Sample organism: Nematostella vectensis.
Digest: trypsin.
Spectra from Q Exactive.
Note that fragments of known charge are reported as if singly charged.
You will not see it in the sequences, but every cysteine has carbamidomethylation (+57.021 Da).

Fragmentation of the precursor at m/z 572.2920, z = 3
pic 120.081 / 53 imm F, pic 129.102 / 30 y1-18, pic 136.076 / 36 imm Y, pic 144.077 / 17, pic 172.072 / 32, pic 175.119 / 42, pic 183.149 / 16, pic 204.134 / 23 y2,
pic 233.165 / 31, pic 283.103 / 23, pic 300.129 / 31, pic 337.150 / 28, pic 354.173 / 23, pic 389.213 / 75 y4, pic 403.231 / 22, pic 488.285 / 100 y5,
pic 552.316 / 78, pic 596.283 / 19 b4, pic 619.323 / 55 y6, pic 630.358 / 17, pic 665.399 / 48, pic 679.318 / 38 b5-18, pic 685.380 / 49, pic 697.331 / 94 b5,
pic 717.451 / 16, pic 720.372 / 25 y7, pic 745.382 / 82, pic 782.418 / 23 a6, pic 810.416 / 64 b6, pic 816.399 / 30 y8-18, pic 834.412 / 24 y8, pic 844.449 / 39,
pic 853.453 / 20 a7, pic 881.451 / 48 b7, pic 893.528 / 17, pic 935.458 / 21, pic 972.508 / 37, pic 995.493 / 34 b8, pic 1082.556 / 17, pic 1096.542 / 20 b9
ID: YRFETIANTMVGQGK (confidence 0.99)
Mods: none | Molecular formula: C75H119N21O23S | Share of listed intensity explained: 54% | Bond coverage: 9 of 14 | Organism: Nematostella vectensis | Measured neutral mass: 1713.854 Da